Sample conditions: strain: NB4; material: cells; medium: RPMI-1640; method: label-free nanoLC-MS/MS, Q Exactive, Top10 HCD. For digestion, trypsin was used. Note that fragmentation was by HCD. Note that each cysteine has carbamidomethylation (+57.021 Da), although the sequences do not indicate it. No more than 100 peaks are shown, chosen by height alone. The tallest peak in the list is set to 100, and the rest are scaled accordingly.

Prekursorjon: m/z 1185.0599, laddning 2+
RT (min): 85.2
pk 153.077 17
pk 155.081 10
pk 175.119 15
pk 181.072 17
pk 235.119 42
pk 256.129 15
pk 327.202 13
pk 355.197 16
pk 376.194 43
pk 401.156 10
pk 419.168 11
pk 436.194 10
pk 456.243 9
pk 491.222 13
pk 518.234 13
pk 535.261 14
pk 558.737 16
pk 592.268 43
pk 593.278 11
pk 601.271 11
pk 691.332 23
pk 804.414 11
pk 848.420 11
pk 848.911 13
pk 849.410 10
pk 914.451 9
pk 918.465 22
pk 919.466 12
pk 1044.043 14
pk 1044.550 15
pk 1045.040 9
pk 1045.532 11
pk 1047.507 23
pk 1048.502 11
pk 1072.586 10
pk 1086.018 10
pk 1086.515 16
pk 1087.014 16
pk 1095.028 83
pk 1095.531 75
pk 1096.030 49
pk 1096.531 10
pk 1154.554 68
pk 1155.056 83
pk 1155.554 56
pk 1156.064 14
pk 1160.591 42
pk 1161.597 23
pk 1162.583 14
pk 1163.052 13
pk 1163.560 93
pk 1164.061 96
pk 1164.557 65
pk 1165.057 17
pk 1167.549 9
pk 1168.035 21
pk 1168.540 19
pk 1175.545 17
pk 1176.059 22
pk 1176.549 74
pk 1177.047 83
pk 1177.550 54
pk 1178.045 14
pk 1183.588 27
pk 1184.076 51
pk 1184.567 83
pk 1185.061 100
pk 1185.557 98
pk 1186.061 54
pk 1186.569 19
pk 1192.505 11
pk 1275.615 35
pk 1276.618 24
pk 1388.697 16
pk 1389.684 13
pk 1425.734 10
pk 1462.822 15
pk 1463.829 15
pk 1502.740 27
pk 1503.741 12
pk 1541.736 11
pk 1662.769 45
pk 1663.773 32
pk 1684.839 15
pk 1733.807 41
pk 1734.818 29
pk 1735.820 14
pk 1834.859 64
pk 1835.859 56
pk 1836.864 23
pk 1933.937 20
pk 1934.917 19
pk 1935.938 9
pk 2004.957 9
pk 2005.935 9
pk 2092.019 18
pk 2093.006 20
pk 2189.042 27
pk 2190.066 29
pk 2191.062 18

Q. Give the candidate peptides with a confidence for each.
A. [Carbamyl]-HPSAVTACNLDLENLVTDSNR (secure, 99%)

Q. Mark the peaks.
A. a1 153.077, y1 175.119, b1 181.072, int(PSA) 256.129, int(NLV) 327.202, int(PSAV) 355.197, y3 376.194, b4 436.194, int(NLDL) 456.243, y4 491.222, b5 535.261, y5 592.268, y6 691.332, y7 804.414, y8 918.465, y8 iso1 919.466, y9 1047.507, y9 iso1 1048.502, y20-H2O++ 1086.018, y20-NH3++ 1086.515, y20-NH3++ iso1 1087.014, y20++ 1095.028, y20++ iso1 1095.531, y20++ iso2 1096.030, y20++ iso3 1096.531, y10 1160.591, y10 iso1 1161.597, precursor-NH3++ 1176.549, precursor-NH3++ iso1 1177.047, precursor-NH3++ iso2 1177.550, precursor-NH3++ iso3 1178.045, precursor++ 1185.061, precursor++ iso1 1185.557, precursor++ iso2 1186.061, precursor++ iso3 1186.569, b11-NH3 1192.505, y11 1275.615, y11 iso1 1276.618, y12 1388.697, y13 1502.740, y13 iso1 1503.741, y14 1662.769, y14 iso1 1663.773, y15 1733.807, y15 iso1 1734.818, y15 iso2 1735.820, y16 1834.859, y16 iso1 1835.859, y16 iso2 1836.864, y17 1933.937, y18 2004.957, y20 2189.042

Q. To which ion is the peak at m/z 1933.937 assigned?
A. mz=1933.937; ion=y17; description=the last 17 residues (VTACNLDLENLVTDSNR), charge 1+

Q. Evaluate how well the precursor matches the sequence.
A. Expected m/z 1185.0611; deviation -1.1 ppm.

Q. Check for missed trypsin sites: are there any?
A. It has none.

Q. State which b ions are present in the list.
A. b1, b4 and b5.